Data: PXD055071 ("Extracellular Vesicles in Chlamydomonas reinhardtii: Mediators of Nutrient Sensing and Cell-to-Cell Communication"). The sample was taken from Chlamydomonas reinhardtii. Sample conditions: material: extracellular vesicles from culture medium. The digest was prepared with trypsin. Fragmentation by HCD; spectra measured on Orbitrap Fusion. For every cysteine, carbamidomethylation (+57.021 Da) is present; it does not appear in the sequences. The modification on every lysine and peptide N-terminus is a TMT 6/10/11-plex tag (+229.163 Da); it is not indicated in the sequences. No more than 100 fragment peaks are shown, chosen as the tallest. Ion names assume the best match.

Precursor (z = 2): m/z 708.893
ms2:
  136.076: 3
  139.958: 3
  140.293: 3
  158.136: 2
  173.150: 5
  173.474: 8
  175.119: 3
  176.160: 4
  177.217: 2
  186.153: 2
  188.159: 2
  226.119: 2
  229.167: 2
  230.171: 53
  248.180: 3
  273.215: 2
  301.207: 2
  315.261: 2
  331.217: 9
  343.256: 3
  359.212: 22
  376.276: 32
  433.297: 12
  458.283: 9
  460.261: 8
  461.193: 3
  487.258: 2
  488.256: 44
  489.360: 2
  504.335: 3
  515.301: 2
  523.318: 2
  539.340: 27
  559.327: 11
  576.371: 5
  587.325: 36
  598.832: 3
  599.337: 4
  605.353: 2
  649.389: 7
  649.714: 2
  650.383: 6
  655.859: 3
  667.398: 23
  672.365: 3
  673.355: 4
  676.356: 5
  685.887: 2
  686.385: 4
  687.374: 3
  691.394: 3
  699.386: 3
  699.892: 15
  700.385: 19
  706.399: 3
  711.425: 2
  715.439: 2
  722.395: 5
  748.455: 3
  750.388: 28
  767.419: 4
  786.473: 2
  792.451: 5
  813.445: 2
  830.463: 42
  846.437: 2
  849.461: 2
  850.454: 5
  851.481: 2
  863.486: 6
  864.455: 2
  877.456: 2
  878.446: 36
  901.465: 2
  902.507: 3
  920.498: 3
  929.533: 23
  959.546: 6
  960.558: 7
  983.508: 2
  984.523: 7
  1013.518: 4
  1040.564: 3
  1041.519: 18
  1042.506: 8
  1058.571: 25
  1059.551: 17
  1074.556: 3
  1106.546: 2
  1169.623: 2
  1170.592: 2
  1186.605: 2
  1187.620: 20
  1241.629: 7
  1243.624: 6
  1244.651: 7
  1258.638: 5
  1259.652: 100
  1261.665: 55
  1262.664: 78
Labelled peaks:
y1 +K	376.276
y2 +Y	539.340
y3 +Q	667.398
y4 +Y	830.463
y5 +V	929.533
y6 +E	1058.571
b1 +E	359.212
b2 +E	488.256
b3 +V	587.325
b4 +Y	750.388
b5 +Q	878.446
b6 +Y	1041.519
y3-H2O	649.389
y6-H2O	1040.564
a1	331.217
a2	460.261
a3	559.327
a4	722.395
a5	850.454
a6	1013.518
precursor-H2O²⁺	699.892
precursor-NH3²⁺	700.385
imm(Y)	136.076
whole tag	230.171
Call: EEVYQYK
Confidence in the match: 0.99
Other possibilities: none in contention
Modifications: only the fixed ones; Molecular formula: C60[13C]8H103N11[15N]2O19; Organism: Chlamydomonas reinhardtii; Precursor neutral mass: 1415.771 Da; Order not shown by the fragments: none